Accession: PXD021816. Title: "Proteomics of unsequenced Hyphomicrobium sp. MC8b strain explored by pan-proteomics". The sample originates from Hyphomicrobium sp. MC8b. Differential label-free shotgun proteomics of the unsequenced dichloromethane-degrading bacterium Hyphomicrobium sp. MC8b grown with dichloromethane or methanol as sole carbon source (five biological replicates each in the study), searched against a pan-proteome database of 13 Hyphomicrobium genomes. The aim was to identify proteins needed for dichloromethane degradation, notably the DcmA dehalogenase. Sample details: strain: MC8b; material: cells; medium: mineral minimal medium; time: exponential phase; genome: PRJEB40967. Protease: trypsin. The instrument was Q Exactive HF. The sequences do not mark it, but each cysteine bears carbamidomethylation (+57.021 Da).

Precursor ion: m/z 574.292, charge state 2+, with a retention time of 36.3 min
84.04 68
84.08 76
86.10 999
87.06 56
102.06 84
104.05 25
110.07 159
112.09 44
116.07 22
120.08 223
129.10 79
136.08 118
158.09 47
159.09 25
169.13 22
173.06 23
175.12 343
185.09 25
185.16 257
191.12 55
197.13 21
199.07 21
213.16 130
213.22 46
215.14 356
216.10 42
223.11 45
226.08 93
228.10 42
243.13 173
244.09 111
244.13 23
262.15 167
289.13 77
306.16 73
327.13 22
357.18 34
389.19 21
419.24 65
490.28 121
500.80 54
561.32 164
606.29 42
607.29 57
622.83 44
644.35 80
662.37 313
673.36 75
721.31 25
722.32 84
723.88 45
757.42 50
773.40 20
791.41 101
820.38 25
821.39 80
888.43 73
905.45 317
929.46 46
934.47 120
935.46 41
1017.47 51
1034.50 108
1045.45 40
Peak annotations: none
Proposed peptide: unidentified
Observed mass: 1146.569 Da